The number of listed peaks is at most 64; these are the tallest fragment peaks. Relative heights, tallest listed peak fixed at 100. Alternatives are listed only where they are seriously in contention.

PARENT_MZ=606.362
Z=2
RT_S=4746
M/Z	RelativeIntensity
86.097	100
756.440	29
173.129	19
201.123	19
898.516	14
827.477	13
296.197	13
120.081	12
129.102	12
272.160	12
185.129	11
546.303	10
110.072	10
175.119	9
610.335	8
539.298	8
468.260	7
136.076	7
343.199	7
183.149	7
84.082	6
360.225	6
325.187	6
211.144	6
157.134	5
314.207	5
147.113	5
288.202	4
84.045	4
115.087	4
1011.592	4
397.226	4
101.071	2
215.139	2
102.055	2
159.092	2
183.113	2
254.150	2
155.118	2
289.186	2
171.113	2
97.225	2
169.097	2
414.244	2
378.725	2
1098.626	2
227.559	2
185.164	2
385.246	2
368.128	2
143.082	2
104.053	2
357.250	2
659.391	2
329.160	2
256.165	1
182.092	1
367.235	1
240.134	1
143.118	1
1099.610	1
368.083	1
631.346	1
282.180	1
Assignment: LSLAAPIWAAAK
Estimated probability: 0.99
Modifications: none; Intensity explained: 82%; Backbone bonds with an ion: 10 of 11; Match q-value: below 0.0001; Species: Myxococcus xanthus; Measured neutral mass: 1210.709 Da; Order taken from the database: none
Peak assignments: 147.113 = y1, 289.186 = y3, 360.225 = y4, 546.303 = y5, 659.391 = y6, 756.440 = y7, 378.725 = y7 2+, 827.477 = y8, 414.244 = y8 2+, 898.516 = y9, 1011.592 = y10, 1098.626 = y11, 201.123 = b2, 314.207 = b3, 385.246 = b4, 129.102 = y1-H2O, 272.160 = y3-NH3, 343.199 = y4-NH3, 183.113 = b2-H2O, 296.197 = b3-H2O, 367.235 = b4-H2O, 173.129 = a2, 357.250 = a4, 115.087 = int(AA-CO), 143.082 = int(AA), 157.134 = int(LA-CO), 169.097 = int(AP), 183.149 = int(PI-CO), 185.129 = int(LA), 211.144 = int(PI), 240.134 = int(AAP), 256.165 = int(LAA), 282.180 = int(API), 329.160 = int(WAA), 397.226 = int(PIW), 468.260 = int(APIW), 539.298 = int(PIWAA), 610.335 = int(PIWAAA), 84.082 = Imm-K-NH3, 86.097 = Imm-L/I, 159.092 = Imm-W

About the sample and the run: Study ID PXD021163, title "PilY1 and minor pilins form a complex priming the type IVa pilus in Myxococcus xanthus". The specimen is from Myxococcus xanthus DK 1622. Sample details: strain: DK1622 derivative. Protein digestion was performed with trypsin. The instrument was Q Exactive.